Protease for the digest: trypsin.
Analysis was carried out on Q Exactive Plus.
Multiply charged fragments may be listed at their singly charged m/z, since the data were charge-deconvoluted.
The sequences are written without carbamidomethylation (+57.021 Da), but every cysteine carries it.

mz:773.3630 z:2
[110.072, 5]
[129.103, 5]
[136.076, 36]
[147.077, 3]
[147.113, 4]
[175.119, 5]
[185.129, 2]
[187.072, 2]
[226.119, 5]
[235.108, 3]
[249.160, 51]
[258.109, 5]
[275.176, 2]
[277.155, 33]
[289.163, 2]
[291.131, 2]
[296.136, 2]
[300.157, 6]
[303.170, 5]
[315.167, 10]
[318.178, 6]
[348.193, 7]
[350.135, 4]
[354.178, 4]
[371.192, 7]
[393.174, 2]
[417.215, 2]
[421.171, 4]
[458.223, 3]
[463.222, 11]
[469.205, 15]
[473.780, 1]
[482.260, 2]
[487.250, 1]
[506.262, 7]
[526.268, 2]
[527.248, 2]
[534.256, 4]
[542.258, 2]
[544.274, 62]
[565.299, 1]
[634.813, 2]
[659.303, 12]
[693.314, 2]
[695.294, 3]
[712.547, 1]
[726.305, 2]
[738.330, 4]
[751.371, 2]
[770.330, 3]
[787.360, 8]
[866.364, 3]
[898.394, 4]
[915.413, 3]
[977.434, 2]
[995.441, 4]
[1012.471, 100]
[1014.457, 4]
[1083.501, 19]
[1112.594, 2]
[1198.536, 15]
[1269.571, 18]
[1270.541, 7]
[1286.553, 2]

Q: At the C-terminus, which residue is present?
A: K (lysine).

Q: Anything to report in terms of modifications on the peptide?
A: No reportable modification.

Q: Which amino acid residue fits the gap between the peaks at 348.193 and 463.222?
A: That is a gap of 115.029, so it matches aspartate (D) (residue mass 115.027).

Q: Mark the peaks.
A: 1012.471 (y9), 544.274 (y5), 249.160 (a2), 136.076 (Y immonium), 277.155 (b2), 1083.501 (y10), 1269.571 (y12), 469.205 (internal PQQD), 1198.536 (y11), 659.303 (y6), 463.222 (b4), 787.360 (y7), 371.192 (internal LADA), 506.262 (a5), 348.193 (b3), 300.157 (internal LAD), 318.178 (y3), 258.109 (internal ADA), 226.119 (internal PQ), 129.103 (y1-H2O), 995.441 (y9-NH3), 147.113 (y1), 534.256 (b5), 898.394 (y8-NH3), 354.178 (internal PQQ), 770.330 (y7-NH3), 915.413 (y8), 526.268 (y5-H2O), 527.248 (y5-NH3), 187.072 (internal AD), 185.129 (internal LA), 542.258 (y10 2+)

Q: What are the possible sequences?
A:
* YLADAPQQDPEGNK (0.99)

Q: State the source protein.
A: DNA topoisomerase 1 (topA, A0ABD0BXG8), residues 813 to 826.